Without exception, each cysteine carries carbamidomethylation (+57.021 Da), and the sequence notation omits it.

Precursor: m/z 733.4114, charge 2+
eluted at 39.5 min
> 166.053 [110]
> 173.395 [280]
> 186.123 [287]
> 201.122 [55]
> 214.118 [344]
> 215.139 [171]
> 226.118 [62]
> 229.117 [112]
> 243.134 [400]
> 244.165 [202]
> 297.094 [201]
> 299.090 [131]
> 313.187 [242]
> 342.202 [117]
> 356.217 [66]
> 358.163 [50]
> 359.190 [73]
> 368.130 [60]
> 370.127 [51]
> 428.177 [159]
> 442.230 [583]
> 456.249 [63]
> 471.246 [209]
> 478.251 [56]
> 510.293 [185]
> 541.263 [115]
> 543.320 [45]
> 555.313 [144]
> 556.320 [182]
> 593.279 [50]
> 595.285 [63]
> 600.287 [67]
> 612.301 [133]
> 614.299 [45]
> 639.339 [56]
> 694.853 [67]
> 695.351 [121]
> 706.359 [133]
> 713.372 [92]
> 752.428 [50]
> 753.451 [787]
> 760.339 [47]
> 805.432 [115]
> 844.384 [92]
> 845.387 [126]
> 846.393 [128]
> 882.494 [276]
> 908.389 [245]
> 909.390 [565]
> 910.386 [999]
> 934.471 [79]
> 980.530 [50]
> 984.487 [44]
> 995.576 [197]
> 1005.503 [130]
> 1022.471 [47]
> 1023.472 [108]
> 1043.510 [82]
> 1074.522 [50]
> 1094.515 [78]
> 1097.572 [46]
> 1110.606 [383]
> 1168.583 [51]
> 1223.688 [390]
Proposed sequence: LELDLEPIAIDPK (confidence 99%)
Elemental formula: C67H112N14O22; Explained intensity: 33%; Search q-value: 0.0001; Organism: Ferrimicrobium acidiphilum; Order taken from the database: L1-E2, P7-I10, P12-K13
Fragment ions: a2 (215.14), b2 (243.13), y2 (244.17), int LDL (342.20), b3 (356.22), int ELD (358.16), y3 (359.19), b4 (471.25), int PIAID (510.29), b6 (713.37), y7 (753.45), y8 (882.49), y9 (995.58), y10 (1110.61), y11 (1223.69)

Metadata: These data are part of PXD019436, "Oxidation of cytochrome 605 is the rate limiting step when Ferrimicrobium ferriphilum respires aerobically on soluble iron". Species: Ferrimicrobium acidiphilum DSM 19497. The protease here was trypsin. Run on Orbitrap Fusion, fragmented with HCD.